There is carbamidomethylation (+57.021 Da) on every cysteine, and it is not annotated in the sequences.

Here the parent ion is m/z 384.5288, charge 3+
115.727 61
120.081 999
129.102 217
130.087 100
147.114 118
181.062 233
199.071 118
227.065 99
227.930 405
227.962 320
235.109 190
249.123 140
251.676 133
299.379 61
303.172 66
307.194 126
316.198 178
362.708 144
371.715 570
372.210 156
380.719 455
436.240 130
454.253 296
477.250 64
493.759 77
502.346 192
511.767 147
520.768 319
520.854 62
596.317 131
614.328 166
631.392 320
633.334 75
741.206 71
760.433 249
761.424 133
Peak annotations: imm. F at 120.081, y1-H2O at 129.102, y1-NH3 at 130.087, y1 at 147.114, b2-H2O at 227.065, y4++ at 251.676, y7+++ at 303.172, y5-H2O++ at 307.194, y5++ at 316.198, y6-H2O++ at 371.715, y6-NH3++ at 372.210, y6++ at 380.719, y7++ at 454.253, y4 at 502.346, y8++ at 511.767, y5 at 631.392, y6 at 760.433
Candidate peptides:
* EDFEEARKK, near certain, 99%
Mods: none
Calculated monoisotopic mass: 1150.5619 Da
Backbone bonds with an ion: 6 of 8
Observed mass: 1150.565 Da

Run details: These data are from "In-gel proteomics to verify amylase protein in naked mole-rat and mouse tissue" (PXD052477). The study's record names Mus musculus and Heterocephalus glaber. Sample details: extract: in-gel tryptic digest. The proteins underwent trypsin digestion. The fragmentation method was HCD, and the measurements were made on Orbitrap Exploris 480.